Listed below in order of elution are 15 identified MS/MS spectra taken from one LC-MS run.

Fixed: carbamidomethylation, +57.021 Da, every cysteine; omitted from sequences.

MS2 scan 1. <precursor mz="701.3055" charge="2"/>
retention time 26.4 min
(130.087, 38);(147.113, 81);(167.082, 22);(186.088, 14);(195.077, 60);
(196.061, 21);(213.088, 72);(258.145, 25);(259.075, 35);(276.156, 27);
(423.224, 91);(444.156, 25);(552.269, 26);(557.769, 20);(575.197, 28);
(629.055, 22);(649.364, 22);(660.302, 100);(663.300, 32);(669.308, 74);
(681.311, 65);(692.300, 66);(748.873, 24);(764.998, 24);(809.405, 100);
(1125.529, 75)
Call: EM[Oxidation]ANMKEEFEK - 0.99
Precursor mass error: +0.9 ppm | Explained intensity: 73% | Cleavages seen: 7 of 10 | Source protein: Myosin-1 (Myh1, Q5SX40) | Taxon: Mus musculus
What each peak is: y(6) = 809.405 | y(3) = 423.224 | y(1) = 147.113 | y(9) = 1125.529 | precursor-CH4SO^2+ = 669.308 | b(2)-CH4SO = 213.088 | precursor-H2O^2+ = 692.300 | y(5) = 681.311 | y(1)-NH3 = 130.087 | b(2)-H2O = 259.075 | y(5)-H2O = 663.300 | b(5)-H2O = 575.197 | y(2) = 276.156 | y(4) = 552.269 | y(2)-H2O = 258.145 | b(4)-H2O = 444.156 | int. AN = 186.088

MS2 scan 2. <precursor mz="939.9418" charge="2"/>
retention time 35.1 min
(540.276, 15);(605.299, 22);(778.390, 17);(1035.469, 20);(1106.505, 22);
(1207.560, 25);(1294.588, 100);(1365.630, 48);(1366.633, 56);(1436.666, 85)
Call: AGNSLAASTAEETAGSAQSR - 0.90
Precursor mass error: -1.3 ppm | Explained intensity: 92% | Cleavages seen: 7 of 19 | Source protein: Laminin subunit beta-2 (Lamb2, Q61292) | Taxon: Mus musculus
What each peak is: y(13) = 1294.588 | y(15) = 1436.666 | y(14) 13C = 1366.633 | y(14) = 1365.630 | y(12) = 1207.560 | y(11) = 1106.505 | y(6) = 605.299 | y(10) = 1035.469

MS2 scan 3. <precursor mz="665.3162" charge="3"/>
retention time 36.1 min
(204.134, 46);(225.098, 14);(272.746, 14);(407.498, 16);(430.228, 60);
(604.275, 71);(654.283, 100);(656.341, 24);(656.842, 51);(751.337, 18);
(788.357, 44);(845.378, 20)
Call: SHSLDNPPVTTGPSPEACK - 0.90
Precursor mass error: +2.8 ppm | Explained intensity: 56% | Cleavages seen: 6 of 18 | Source protein: Obscurin (Obscn, A2AAJ9) | Taxon: Mus musculus
What each peak is: b(6) = 654.283 | y(5) = 604.275 | y(7) = 788.357 | y(8) = 845.378 | b(7) = 751.337 | b(2) = 225.098

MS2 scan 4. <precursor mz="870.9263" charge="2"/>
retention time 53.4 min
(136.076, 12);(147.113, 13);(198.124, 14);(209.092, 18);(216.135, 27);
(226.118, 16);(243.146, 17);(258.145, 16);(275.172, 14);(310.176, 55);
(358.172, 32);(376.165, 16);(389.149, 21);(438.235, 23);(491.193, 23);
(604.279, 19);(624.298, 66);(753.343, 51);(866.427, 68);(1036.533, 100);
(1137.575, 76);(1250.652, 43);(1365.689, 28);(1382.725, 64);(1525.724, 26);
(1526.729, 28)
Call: SKCDITGLIEGQEYK - 0.99
Precursor mass error: -1.1 ppm | Explained intensity: 77% | Cleavages seen: 10 of 14 | Source protein: Titin (Ttn, A2ASS6) | Taxon: Mus musculus
What each peak is: y(9) = 1036.533 | y(10) = 1137.575 | y(7) = 866.427 | y(5) = 624.298 | y(2) = 310.176 | y(6) = 753.343 | y(11) = 1250.652 | y(13) 13C = 1526.729 | y(12) = 1365.689 | b(2) = 216.135 | y(13) = 1525.724 | b(4) = 491.193 | int. CDI = 389.149 | b(5) = 604.279 | b(3) = 376.165 | b(2)-H2O = 198.124 | y(1) = 147.113 | imm(Y) = 136.076

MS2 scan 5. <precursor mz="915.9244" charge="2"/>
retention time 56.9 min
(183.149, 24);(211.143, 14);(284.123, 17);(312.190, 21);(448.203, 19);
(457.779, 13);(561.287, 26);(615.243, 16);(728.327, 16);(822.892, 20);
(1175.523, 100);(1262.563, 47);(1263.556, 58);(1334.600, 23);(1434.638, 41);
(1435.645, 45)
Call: GEPLTASPDCEIIEDGK - 0.90
Precursor mass error: -0.6 ppm | Explained intensity: 93% | Cleavages seen: 7 of 16 | Source protein: Titin (Ttn, A2ASS6) | Taxon: Mus musculus
What each peak is: y(10) = 1175.523 | y(11) 13C = 1263.556 | y(11) = 1262.563 | y(13) 13C = 1435.645 | y(13) = 1434.638 | y(5) = 561.287 | int. PL-CO = 183.149 | int. PLT = 312.190 | y(15)^2+ = 822.892 | y(4) = 448.203 | b(3) = 284.123 | int. PDCEII = 728.327 | int. PDCEI = 615.243 | int. PL = 211.143

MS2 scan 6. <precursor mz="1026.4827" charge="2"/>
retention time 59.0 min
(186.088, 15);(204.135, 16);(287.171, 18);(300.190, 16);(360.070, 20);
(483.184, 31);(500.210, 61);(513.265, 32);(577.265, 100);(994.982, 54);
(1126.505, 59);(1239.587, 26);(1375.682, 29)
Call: NAENAIEALKEYEPEM[Oxidation]GK - 0.90
Precursor mass error: -0.4 ppm | Explained intensity: 81% | Cleavages seen: 6 of 17
What each peak is: y(5) = 577.265 | b(5) = 500.210 | y(9) = 1126.505 | y(5)-CH4SO = 513.265 | b(5)-NH3 = 483.184 | y(12)-CH4SO = 1375.682 | y(10) = 1239.587 | y(3)-CH4SO = 287.171 | y(2) = 204.135 | b(2) = 186.088

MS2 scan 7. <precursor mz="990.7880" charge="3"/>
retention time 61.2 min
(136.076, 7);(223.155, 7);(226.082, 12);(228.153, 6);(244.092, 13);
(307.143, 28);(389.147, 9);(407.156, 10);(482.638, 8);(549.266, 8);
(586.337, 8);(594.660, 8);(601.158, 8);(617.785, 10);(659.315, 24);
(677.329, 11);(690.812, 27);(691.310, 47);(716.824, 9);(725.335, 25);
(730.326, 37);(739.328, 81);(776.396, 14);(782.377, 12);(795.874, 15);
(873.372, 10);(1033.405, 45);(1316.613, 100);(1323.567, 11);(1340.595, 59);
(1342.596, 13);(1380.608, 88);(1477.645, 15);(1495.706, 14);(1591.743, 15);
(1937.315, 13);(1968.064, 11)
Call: ENYLSEHCPPLHIPGSM[Oxidation]SEVQELCK - 0.90
Precursor mass error: +2.2 ppm | Explained intensity: 74% | Cleavages seen: 11 of 24 | Source protein: Troponin I, fast skeletal muscle (Tnni2, P13412) | Taxon: Mus musculus
What each peak is: y(12)-CH4SO = 1316.613 | y(12) = 1380.608 | b(12)^2+ = 739.328 | b(11) = 1340.595 | b(8) = 1033.405 | b(12)-H2O^2+ = 730.326 | y(2) = 307.143 | y(12)^2+ = 690.812 | y(5)-H2O = 659.315 | b(13)^2+ = 795.874 | b(12) = 1477.645 | y(6) = 776.396 | b(2) = 244.092 | b(2)-H2O = 226.082 | b(11)-NH3 = 1323.567 | y(5) = 677.329 | b(7) = 873.372 | b(3) = 407.156 | b(3)-H2O = 389.147 | y(4) = 549.266 | imm(Y) = 136.076

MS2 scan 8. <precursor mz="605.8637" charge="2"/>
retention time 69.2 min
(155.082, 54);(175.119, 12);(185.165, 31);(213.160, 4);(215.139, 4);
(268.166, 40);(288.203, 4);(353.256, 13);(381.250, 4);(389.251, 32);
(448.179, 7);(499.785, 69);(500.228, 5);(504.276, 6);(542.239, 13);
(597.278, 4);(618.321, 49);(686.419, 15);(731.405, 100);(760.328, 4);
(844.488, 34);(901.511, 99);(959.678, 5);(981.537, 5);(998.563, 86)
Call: VLPGILNDTLR - 0.99
Precursor mass error: +3.9 ppm | Explained intensity: 90% | Cleavages seen: 9 of 10 | Source protein: Kelch-like protein 40 (Klhl40, Q9D783) | Taxon: Mus musculus
What each peak is: y(6) = 731.405 | y(8) = 901.511 | y(9) = 998.563 | y(9)^2+ = 499.785 | int. PG = 155.082 | y(5) = 618.321 | int. LPG = 268.166 | y(7) = 844.488 | y(3) = 389.251 | a(2) = 185.165 | y(1) = 175.119 | y(4) = 504.276 | y(9)-NH3 = 981.537 | int. LPGI = 381.250 | b(2) = 213.160 | int. TL = 215.139 | y(2) = 288.203

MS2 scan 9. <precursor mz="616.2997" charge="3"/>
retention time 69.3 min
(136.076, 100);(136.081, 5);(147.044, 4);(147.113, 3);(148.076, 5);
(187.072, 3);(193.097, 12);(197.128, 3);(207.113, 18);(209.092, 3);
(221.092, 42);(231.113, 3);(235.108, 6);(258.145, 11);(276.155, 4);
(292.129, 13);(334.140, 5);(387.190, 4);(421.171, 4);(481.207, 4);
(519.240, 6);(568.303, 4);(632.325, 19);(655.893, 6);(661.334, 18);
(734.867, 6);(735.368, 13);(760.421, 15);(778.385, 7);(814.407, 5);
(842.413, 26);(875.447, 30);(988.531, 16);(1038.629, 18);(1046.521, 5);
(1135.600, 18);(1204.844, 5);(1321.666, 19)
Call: YGASFGEFIDKLNEEK - 0.99
Precursor mass error: -0.7 ppm | Explained intensity: 85% | Cleavages seen: 13 of 15 | Source protein: ATP synthase peripheral stalk subunit b, mitochondrial (Atp5pb, Q9CQQ7) | Taxon: Mus musculus
What each peak is: imm(Y) = 136.076 | b(2) = 221.092 | y(7) = 875.447 | y(15)^2+ = 842.413 | y(5) = 632.325 | y(11) = 1321.666 | int. SF-CO = 207.113 | y(9) = 1135.600 | y(11)^2+ = 661.334 | y(8) = 988.531 | y(6) = 760.421 | b(3) = 292.129 | a(2) = 193.097 | y(2)-H2O = 258.145 | y(13)^2+ = 778.385 | int. SF = 235.108 | y(4) = 519.240 | y(12)^2+ = 734.867 | int. FGE = 334.140 | int. SFGE = 421.171 | y(3)-H2O = 387.190 | y(9)^2+ = 568.303 | int. FGEF = 481.207 | y(2) = 276.155 | int. GE = 187.072 | y(1) = 147.113

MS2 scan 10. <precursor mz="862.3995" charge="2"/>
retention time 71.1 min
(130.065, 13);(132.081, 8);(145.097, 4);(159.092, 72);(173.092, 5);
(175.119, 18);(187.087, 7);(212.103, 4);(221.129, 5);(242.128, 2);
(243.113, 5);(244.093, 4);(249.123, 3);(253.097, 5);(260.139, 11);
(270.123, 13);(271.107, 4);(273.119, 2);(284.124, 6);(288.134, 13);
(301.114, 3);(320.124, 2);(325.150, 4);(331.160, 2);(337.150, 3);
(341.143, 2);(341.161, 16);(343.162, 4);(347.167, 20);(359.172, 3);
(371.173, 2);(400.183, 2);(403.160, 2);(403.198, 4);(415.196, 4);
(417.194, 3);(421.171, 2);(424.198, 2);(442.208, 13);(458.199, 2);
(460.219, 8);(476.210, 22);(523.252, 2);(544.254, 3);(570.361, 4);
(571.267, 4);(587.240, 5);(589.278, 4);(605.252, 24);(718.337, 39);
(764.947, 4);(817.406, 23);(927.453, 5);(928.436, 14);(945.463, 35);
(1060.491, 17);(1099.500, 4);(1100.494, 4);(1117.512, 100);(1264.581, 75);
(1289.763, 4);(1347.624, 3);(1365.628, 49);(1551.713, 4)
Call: ATWTFGDQVLEEGDR - 0.99
Precursor mass error: -0.3 ppm | Explained intensity: 87% | Cleavages seen: 12 of 14 | Source protein: Titin (Ttn, A2ASS6) | Taxon: Mus musculus
What each peak is: y(10) = 1117.512 | y(11) = 1264.581 | imm(W) = 159.092 | y(12) = 1365.628 | y(6) = 718.337 | y(8) = 945.463 | y(5) = 605.252 | y(7) = 817.406 | y(4) = 476.210 | y(3) = 347.167 | y(1) = 175.119 | y(9) = 1060.491 | b(3)-H2O = 341.161 | y(8)-NH3 = 928.436 | b(4)-H2O = 442.208 | int. TW = 288.134 | int. TW-H2O = 270.123 | int. TW-CO = 260.139 | b(4) = 460.219 | b(2) = 173.092 | y(8)-H2O = 927.453 | int. TF-CO = 221.129 | y(5)-H2O = 587.240 | y(13) = 1551.713 | int. DQV = 343.162 | a(2) = 145.097 | int. DQ = 244.093 | b(5)-H2O = 589.278 | y(10)-NH3 = 1100.494 | y(10)-H2O = 1099.500 | b(3) = 359.172 | y(12)-H2O = 1347.624 | int. TF = 249.123 | int. GDQ = 301.114 | int. TFGD = 421.171 | y(4)-H2O = 458.199 | y(2)-NH3 = 273.119 | int. GDQV = 400.183 | int. FGD = 320.124

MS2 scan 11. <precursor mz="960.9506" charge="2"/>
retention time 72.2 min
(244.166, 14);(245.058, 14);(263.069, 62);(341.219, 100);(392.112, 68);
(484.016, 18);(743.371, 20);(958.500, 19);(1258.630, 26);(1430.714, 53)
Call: M[Oxidation]DEVTADSVTLSWEPPK - 0.90
Precursor mass error: +2.3 ppm | Explained intensity: 91% | Cleavages seen: 7 of 16 | Source protein: Titin (Ttn, A2ASS6) | Taxon: Mus musculus
What each peak is: y(3) = 341.219 | b(3) = 392.112 | b(2) = 263.069 | y(13) = 1430.714 | y(11) = 1258.630 | y(6) = 743.371 | b(2)-H2O = 245.058 | y(2) = 244.166

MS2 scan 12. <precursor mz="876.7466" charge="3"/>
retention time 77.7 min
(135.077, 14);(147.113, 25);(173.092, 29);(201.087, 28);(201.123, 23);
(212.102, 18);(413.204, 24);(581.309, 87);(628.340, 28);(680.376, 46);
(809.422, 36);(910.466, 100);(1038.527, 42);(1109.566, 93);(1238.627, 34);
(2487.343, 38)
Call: AEAGNSATLSCEVTQAQTEVTWFK - 0.90
Precursor mass error: +0.2 ppm | Explained intensity: 77% | Cleavages seen: 8 of 23 | Source protein: Obscurin (Obscn, A2AAJ9) | Taxon: Mus musculus
What each peak is: y(7) = 910.466 | y(9) = 1109.566 | y(4) = 581.309 | y(5) = 680.376 | y(8) = 1038.527 | y(6) = 809.422 | a(2) = 173.092 | b(2) = 201.087 | y(1) = 147.113 | int. LS = 201.123

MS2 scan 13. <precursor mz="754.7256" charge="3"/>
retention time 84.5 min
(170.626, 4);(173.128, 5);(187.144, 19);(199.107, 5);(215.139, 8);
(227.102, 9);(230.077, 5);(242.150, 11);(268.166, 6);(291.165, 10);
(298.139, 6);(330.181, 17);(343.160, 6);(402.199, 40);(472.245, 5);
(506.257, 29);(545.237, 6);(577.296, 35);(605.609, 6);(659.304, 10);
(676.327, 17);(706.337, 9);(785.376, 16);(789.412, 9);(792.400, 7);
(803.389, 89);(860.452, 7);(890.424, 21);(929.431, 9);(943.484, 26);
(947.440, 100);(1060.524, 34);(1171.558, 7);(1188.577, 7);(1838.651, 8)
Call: ISFVDNIATLQLGSPEASQSGK - 0.99
Precursor mass error: +0.5 ppm | Explained intensity: 93% | Cleavages seen: 12 of 21 | Source protein: Titin (Ttn, A2ASS6) | Taxon: Mus musculus
What each peak is: y(10) = 947.440 | y(8) = 803.389 | y(8)^2+ = 402.199 | y(6) = 577.296 | y(11) = 1060.524 | y(5) = 506.257 | b(9)-H2O = 943.484 | y(9) = 890.424 | int. TL-CO = 187.144 | b(6) = 676.327 | b(3)-H2O = 330.181 | y(8)-H2O = 785.376 | int. LQ = 242.150 | b(6)-NH3 = 659.304 | y(3) = 291.165 | b(7) = 789.412 | int. PE = 227.102 | y(10)-H2O = 929.431 | y(7) = 706.337 | int. TL = 215.139 | b(8) = 860.452 | y(12) = 1188.577 | y(12)-NH3 = 1171.558 | int. DNI = 343.160 | int. PEA = 298.139 | a(2) = 173.128 | int. DN = 230.077 | int. PE-CO = 199.107

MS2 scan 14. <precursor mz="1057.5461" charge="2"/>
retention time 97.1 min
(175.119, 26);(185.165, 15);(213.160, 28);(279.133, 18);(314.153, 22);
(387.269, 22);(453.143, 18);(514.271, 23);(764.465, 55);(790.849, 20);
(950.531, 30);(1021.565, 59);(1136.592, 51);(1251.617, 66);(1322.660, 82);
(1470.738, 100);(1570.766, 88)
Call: LVISMTFADDAGEYTIVIR - 0.99
Precursor mass error: +0.5 ppm | Explained intensity: 72% | Cleavages seen: 10 of 18 | Source protein: Titin (Ttn, A2ASS6) | Taxon: Mus musculus
What each peak is: y(14) = 1570.766 | y(12) = 1322.660 | y(11) = 1251.617 | y(9) = 1021.565 | y(6) = 764.465 | y(10) = 1136.592 | y(8) = 950.531 | b(2) = 213.160 | y(1) = 175.119 | y(3) = 387.269 | a(2) = 185.165

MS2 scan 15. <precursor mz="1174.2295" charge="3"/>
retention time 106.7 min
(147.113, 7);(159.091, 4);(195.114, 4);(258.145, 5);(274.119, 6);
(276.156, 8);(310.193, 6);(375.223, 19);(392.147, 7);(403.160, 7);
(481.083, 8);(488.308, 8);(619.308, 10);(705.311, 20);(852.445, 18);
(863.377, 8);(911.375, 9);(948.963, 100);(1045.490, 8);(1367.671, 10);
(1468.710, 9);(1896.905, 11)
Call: FDEVSADFVVISWEPPAYTGGCQISNYIVEK - 0.90
Precursor mass error: +3.5 ppm | Explained intensity: 80% | Cleavages seen: 10 of 30 | Source protein: Titin (Ttn, A2ASS6) | Taxon: Mus musculus
What each peak is: y(17)^2+ = 948.963 | y(3) = 375.223 | y(7) = 852.445 | y(17) = 1896.905 | y(12) = 1367.671 | y(13) = 1468.710 | b(8) = 911.375 | y(2) = 276.156 | y(4) = 488.308 | int. SWE = 403.160 | b(3) = 392.147 | y(1) = 147.113 | int. SW = 274.119 | y(2)-H2O = 258.145 | int. PP = 195.114 | imm(W) = 159.091

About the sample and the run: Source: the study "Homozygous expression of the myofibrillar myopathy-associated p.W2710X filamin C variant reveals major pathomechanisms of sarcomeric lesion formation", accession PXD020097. This one is from Mus musculus. Laser microdissection of type I and II soleus fiber sarcoplasm; formic acid lysis, reduction/alkylation, tryptic digestion; ~200 ng peptides on UltiMate 3000 nano LC coupled to Q Exactive, label-free DDA; Mascot search, spectral counting. The sample: material: soleus muscle fiber sarcoplasm, laser-microdissected; extract: tryptic digest. The digest was prepared with trypsin. The instrument was Q Exactive.